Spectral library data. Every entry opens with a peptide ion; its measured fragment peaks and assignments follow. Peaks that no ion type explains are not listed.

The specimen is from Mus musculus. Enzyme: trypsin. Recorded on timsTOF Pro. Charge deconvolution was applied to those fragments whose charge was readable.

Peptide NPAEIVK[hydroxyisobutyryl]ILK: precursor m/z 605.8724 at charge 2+
373.2777	4	y3
395.1577	3	b4-NH3
556.3272	2	int(EIVK[hydroxyisobutyryl])
587.4073	7	y4
686.4767	16	y5
799.5659	20	y6
910.5928	4	y7-H2O
928.6024	36	y7
999.6378	18	y8
1096.6904	27	y9
1210.7368	100	precursor
Confidence in the match: highly likely, 85%